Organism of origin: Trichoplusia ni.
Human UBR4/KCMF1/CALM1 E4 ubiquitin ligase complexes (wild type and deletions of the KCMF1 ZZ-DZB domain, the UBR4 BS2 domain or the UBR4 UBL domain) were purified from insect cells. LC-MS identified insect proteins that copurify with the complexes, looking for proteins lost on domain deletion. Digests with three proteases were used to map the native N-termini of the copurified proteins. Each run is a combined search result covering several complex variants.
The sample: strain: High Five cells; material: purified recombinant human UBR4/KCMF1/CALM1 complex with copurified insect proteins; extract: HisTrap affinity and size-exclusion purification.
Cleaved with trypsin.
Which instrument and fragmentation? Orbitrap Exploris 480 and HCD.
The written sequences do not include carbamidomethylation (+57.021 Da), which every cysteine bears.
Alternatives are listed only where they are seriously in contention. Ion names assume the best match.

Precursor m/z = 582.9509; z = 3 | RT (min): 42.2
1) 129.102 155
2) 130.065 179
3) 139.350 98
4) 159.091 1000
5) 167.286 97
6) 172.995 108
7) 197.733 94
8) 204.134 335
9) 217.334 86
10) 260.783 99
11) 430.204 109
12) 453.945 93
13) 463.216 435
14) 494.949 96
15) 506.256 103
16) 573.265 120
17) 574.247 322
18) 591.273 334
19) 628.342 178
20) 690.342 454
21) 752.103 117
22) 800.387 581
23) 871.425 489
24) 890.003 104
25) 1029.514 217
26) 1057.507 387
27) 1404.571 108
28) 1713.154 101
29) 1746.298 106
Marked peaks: 129.102 y1-H2O, 159.091 imm(W), 204.134 y2, 430.204 y8-NH3++, 463.216 y5, 573.265 y6-H2O, 574.247 y6-NH3, 591.273 y6, 628.342 b6, 690.342 y7, 800.387 b8, 871.425 b9, 1029.514 a10, 1057.507 b10
What it could be:
- VVRASN(deam)GDAWVQGSDGK | 85%
Formula: C73H115N23O27 | Bond coverage: 7 of 16 | Protein: Heat shock 70 kDa protein cognate 5 (LOC113505692, A0A7E5WTY1) | Protein positions: 150-166 | Protein's organism: Trichoplusia ni | Measured neutral mass: 1745.831 Da | Stretches of unproven order: V1-N6, G7-D8, G13-D15, G16-K17